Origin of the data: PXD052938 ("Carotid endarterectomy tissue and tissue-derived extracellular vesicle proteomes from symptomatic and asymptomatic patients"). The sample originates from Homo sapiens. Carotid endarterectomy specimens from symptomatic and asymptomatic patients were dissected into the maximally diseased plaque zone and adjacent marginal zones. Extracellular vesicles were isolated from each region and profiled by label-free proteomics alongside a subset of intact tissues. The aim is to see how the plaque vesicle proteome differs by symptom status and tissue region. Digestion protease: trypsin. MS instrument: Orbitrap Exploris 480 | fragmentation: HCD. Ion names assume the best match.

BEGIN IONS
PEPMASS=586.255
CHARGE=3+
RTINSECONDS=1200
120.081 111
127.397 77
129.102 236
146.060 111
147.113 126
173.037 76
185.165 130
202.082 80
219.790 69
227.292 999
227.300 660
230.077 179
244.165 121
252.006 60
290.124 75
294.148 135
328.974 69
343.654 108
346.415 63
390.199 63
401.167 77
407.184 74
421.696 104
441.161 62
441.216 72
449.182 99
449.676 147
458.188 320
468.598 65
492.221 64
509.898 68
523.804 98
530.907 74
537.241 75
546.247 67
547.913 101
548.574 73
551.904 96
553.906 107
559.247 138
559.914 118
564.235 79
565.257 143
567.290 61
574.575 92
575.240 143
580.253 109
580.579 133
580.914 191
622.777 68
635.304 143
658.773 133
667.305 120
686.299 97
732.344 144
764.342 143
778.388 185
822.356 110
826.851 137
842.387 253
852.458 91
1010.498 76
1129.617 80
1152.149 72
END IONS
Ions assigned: 147.113: y1+ +K; 294.148: y2+ +M[+15.9949]; 441.216: y3+ +F; 842.387: y6+ +PNW[+3.9949]; 421.696: y6++; 667.305: y10++; 764.342: y12++ +GH; 509.898: y12+++; 230.077: b2+ +ND; 458.188: b8++; 658.773: b11++ +PNW[+3.9949]; 129.102: y1-H2O+; 567.290: y4-CH4SO+; 778.388: y6-CH4SO+; 635.304: y10-CH4SO++; 732.344: y12-CH4SO++; 449.182: b8-H2O++; 449.676: b8-NH3++; 202.082: a2+; 580.253: precursor-H2O+++; 580.579: precursor-NH3+++; 492.221: int. YRGD; 120.081: Imm-F; 580.914: precursor-NH3+++ M+1
Shortlist: {"NDGHYRGDPNW[+3.9949]FM[+15.9949]K": 0.40}
Precursor neutral mass: 1755.743 Da